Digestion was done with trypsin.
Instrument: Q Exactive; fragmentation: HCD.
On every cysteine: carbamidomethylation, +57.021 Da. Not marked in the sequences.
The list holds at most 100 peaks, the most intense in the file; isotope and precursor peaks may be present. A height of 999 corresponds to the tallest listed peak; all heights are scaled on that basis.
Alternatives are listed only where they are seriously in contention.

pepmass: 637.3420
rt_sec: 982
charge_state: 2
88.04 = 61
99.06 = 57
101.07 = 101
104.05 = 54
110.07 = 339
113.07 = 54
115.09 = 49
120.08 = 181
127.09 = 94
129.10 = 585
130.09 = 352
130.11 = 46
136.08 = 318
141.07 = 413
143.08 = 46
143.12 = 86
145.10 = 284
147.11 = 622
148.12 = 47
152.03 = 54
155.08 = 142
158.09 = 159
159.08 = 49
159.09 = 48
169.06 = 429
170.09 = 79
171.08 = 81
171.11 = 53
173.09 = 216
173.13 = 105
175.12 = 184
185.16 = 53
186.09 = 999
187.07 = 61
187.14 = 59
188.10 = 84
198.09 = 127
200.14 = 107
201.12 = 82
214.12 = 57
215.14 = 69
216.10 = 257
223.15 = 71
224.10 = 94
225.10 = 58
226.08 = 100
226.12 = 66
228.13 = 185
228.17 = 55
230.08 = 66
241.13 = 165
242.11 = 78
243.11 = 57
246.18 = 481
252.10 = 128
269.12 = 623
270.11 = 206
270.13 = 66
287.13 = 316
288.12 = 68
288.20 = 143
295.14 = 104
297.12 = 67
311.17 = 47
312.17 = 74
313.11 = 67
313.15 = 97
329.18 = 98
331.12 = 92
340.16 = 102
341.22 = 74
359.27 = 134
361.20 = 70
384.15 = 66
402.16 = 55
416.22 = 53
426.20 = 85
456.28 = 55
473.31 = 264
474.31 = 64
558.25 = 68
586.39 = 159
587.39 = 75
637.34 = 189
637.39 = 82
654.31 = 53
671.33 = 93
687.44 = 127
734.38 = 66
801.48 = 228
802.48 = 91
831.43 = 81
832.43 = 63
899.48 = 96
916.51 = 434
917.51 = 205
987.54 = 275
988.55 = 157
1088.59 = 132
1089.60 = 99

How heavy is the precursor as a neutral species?
1272.669 Da, calculated as (m/z − 1.00728) × 2.

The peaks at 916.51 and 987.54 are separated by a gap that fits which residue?
The residue matching the gap of 71.03 is alanine (A), residue mass 71.04.

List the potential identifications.
ANTADNTLNIVK, 0.99

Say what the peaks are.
[(88.04, "imm(D)"), (129.10, "y1-H2O"), (130.09, "y1-NH3"), (130.11, "y1-H2O 13C"), (145.10, "internal TA-CO"), (147.11, "y1"), (148.12, "y1 13C"), (155.08, "internal TA-H2O"), (158.09, "a2"), (159.08, "internal AD-CO"), (169.06, "b2-NH3"), (173.09, "internal TA"), (186.09, "b2"), (187.07, "internal AD"), (187.14, "internal TL-CO"), (188.10, "internal NT-CO"), (198.09, "internal NT-H2O"), (200.14, "internal LN-CO"), (215.14, "internal TL"), (216.10, "internal NT"), (228.13, "internal LN"), (228.17, "y2-H2O"), (230.08, "internal DN"), (246.18, "y2"), (269.12, "b3-H2O"), (270.11, "b3-NH3"), (270.13, "b3-H2O 13C"), (287.13, "b3"), (288.12, "internal TAD"), (311.17, "internal NTL-H2O"), (313.11, "internal DNT-H2O"), (329.18, "internal NTL"), (331.12, "internal DNT"), (340.16, "b4-H2O"), (341.22, "internal LNI"), (359.27, "y3"), (402.16, "internal NTAD"), (456.28, "y4-NH3"), (473.31, "y4"), (474.31, "y4 13C"), (586.39, "y5"), (587.39, "y5 13C"), (637.34, "parent^2"), (687.44, "y6"), (801.48, "y7"), (802.48, "y7 13C"), (899.48, "y8-NH3"), (916.51, "y8"), (917.51, "y8 13C"), (987.54, "y9"), (988.55, "y9 13C"), (1088.59, "y10"), (1089.60, "y10 13C")]

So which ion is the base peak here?
That's b2 at m/z 186.09, in other words the first 2 residues (AN), charge 1+.

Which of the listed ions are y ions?
y1, y2, y3, y4, y5, y6, y7, y8, y9 and y10.

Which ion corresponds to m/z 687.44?
The signal at m/z 687.44 corresponds to y6, namely the last 6 residues (TLNIVK), charge 1+.

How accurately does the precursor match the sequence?
m/z calculated: 637.3410. Resulting error: +1.6 ppm.